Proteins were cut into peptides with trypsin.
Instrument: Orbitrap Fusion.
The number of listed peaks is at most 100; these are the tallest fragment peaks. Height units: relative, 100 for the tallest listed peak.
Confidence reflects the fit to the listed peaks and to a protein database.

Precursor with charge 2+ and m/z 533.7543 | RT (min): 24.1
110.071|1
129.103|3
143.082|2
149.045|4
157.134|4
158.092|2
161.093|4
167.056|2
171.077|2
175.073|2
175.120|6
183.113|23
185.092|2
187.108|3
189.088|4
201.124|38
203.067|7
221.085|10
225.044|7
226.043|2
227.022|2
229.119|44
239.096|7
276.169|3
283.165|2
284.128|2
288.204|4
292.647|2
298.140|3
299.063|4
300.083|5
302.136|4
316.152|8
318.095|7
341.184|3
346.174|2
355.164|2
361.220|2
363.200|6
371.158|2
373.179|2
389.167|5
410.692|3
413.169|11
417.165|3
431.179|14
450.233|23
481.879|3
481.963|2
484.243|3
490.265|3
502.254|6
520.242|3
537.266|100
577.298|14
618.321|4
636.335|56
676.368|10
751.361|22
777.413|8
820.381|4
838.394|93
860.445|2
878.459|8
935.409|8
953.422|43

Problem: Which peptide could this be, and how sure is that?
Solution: LDSDVSSSTR
Confidence in the match: 99%

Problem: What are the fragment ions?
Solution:
175.120 y1
276.169 y2
363.200 y3
450.233 y4
537.266 y5
636.335 y6
751.361 y7
838.394 y8
953.422 y9
229.119 b2
316.152 b3
431.179 b4
158.092 y1-17
346.174 y3-17
520.242 y5-17
618.321 y6-18
820.381 y8-18
410.692 y8-18^2+
935.409 y9-18
298.140 b3-18
413.169 b4-18
201.124 a2
161.093 internal ST-28
171.077 internal ST-18
175.073 internal SS
187.108 internal VS
189.088 internal ST
203.067 internal DS
284.128 internal SDV-18
300.083 internal DSD-18
302.136 internal SDV
318.095 internal DSD
389.167 internal SDVS
417.165 internal DSDV

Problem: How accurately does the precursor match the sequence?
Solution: By calculation the m/z is 533.7542, which means an error of +0.2 ppm.

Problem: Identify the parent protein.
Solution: Paramyosin (MEDL_24660, A0A8S3RM96), residues 8 to 17.